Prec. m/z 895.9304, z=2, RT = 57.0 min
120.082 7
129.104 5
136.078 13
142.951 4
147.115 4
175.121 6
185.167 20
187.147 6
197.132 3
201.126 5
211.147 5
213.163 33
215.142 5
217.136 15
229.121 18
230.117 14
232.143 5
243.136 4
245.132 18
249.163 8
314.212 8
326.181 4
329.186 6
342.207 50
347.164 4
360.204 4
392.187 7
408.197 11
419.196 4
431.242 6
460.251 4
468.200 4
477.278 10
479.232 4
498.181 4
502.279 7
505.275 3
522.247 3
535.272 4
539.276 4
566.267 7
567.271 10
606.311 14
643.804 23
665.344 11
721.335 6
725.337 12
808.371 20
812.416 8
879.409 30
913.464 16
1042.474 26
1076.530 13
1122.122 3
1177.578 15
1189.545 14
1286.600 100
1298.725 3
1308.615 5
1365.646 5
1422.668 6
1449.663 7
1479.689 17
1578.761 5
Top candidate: LDIYPFYASDASAAMR
Match confidence: 90%
Chemical formula: C81H119N19O25S
Calculated monoisotopic mass: 1789.8345 Da
Mass error: +6.5 ppm
Share of listed intensity explained: 63%
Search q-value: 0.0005
Protein match: M42 family metallopeptidase (RAK27_07515, A0AAW9K5J0)
Residues: 285-300
Organism: Carnobacterium maltaromaticum
Observed mass: 1789.846 Da
Labelled peaks:
1286.600: y12+
342.207: b3+
879.409: y9+
1042.474: y10+
643.804: y12++
808.371: y8+
245.132: int. PF
229.121: b2+
217.136: int. PF-CO
230.117: int. ASA
606.311: y6+
1189.545: y11+
136.078: imm. Y
725.337: y13++
408.197: int. YPF
477.278: a4+
314.212: a3+
1449.663: y13+
392.187: int. DIY
566.267: int. PFYAS
120.082: imm. F
175.121: y1+
721.335: y7+
201.126: a2+
535.272: y5+
479.232: int. PFYA
505.275: b4+
Likely also present: VLVGGGMTYTFYAAQGR (2+, m/z 895.96): b2+ 213.163, y2+ 232.143, y3+ 360.204, y4+ 431.242, y5+ 502.279, y6+ 665.344, y7+ 812.416, y8+ 913.464, y9+ 1076.530, y10+ 1177.578, y11+ 1308.615, y12+ 1365.646, y13+ 1422.668, y14+ 1479.689, y15+ 1578.761

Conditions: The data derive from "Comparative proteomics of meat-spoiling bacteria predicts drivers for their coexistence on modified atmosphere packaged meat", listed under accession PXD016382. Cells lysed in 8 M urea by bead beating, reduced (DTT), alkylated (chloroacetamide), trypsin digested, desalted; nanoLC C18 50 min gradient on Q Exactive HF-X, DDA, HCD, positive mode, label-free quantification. Conditions of this sample: material: bacterial cells; medium: meat simulation medium; time: exponential growth phase. Enzyme: trypsin. Recorded with HCD fragmentation (instrument: Q Exactive HF-X).